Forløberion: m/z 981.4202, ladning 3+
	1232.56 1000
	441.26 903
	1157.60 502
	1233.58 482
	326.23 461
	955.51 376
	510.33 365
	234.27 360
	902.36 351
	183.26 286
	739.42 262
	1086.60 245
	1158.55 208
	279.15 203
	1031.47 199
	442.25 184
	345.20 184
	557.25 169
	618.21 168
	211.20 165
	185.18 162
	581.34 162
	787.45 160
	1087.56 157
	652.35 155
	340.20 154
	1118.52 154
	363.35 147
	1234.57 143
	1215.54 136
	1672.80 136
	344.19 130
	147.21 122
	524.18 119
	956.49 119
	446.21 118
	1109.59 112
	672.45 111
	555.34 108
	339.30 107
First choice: VRGEDDDDESNPLDDIAMSESAAFESK
Estimated confidence: 0.99
Could also be: none found
PTMs: none
Calculated monoisotopic mass: 2941.2407 Da
Matched intensity: 65%
Cleavages seen: 18 of 26
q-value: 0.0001
Protein match: Uncharacterized protein LOC409665 isoform X1 (LOC409665, A0A7M7MUX1)
Species: Apis mellifera
Fragment ions: 147.21 is y1, 234.27 is y2, 279.15 is b5++, 345.20 is y3-H2O, 363.35 is y3, 510.33 is y4, 557.25 is b5, 581.34 is y5, 652.35 is y6, 672.45 is b6, 739.42 is y7, 787.45 is b7, 902.36 is b8, 955.51 is y9, 1031.47 is b9, 1086.60 is y10, 1087.56 is y10 13C, 1118.52 is b10, 1157.60 is y11, 1158.55 is y11 13C, 1215.54 is b11-NH3, 1232.56 is b11, 1233.58 is b11 13C, 1672.80 is b15

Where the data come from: Sample species: Apis mellifera. Experimental condition: material: hemocytes; extract: cell-surface tryptic shaving peptides. Protease used: trypsin. Mass spectrometer Orbitrap Exploris 240, fragmentation HCD. Expect fragment mass errors of up to 0.5 m/z.